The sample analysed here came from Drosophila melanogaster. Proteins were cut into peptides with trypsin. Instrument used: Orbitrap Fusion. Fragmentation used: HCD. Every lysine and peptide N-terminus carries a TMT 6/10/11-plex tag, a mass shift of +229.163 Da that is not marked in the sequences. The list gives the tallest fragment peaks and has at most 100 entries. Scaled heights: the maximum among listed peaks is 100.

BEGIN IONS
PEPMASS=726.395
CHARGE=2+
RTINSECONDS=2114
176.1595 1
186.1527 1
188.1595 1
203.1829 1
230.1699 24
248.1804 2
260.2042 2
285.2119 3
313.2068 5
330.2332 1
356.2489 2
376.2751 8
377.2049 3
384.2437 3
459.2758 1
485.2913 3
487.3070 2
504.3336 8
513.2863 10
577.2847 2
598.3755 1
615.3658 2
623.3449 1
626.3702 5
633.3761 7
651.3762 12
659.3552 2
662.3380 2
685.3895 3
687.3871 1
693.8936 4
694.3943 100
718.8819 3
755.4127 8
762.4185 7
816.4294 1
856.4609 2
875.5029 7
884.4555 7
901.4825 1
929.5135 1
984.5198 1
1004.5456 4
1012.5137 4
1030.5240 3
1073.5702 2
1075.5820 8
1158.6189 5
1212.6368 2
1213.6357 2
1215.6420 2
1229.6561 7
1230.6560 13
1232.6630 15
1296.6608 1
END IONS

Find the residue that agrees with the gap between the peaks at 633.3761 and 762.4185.
The difference is 129.0424, which corresponds to glutamate (E), residue mass 129.0426.

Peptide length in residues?
It contains 8 residues.

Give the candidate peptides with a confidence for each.
1) M[Oxidation]AELEEQK (firm)

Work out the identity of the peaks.
whole tag (230.1699) | y1 (376.2751) | b1 (377.2049) | b2-CH4SO (384.2437) | y2-NH3 (487.3070) | y2 (504.3336) | b3-CH4SO (513.2863) | b3 (577.2847) | y3-H2O (615.3658) | b4-CH4SO (626.3702) | y3 (633.3761) | precursor-CH4SO(2+) (694.3943) | b5-CH4SO (755.4127) | y4 (762.4185) | y5 (875.5029) | b6-CH4SO (884.4555) | y6 (1004.5456) | b7-CH4SO (1012.5137) | y7 (1075.5820)